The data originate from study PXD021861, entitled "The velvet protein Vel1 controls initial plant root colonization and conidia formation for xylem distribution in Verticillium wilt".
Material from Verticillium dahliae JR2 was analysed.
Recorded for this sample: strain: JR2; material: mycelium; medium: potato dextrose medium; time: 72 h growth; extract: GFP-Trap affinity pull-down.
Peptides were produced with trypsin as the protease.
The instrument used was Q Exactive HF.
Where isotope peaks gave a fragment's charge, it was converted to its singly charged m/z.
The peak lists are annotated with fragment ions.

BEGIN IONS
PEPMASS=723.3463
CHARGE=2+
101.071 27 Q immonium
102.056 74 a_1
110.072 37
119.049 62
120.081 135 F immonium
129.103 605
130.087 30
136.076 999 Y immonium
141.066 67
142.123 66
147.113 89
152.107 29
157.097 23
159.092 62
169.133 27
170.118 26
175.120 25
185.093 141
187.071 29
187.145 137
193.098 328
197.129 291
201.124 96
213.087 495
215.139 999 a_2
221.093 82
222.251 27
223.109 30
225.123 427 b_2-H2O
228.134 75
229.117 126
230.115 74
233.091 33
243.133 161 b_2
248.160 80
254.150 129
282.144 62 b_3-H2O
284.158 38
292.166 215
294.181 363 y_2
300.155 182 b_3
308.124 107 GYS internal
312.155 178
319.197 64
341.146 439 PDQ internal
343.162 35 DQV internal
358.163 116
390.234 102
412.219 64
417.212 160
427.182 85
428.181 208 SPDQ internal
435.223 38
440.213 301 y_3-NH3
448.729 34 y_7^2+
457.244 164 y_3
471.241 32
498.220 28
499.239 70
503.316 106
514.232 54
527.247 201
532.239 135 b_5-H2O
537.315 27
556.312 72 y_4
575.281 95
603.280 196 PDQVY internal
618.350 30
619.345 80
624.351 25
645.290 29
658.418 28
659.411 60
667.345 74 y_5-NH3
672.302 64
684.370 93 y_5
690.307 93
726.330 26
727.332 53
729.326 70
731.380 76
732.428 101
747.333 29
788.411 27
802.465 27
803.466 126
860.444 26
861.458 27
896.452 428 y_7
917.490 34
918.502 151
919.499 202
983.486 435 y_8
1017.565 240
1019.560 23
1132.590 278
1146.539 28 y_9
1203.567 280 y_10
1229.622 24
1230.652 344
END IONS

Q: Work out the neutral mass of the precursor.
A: With 1.00728 as the proton mass, (m/z − 1.00728) × 2 = 1444.678 Da.

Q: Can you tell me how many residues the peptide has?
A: It has 12 residues.

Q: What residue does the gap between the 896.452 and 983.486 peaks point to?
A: Observed 87.034, residue mass 87.032, matched to serine (S).

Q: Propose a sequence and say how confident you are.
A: {"ELGYSPDQVYKF": "strong, 90%"}

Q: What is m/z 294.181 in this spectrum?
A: m/z 294.181 is due to y_2, that is, the last 2 residues (KF), charge 1+.

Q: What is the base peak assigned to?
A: Assignment for m/z 215.139: a_2, i.e. the first 2 residues (EL), charge 1+, minus CO.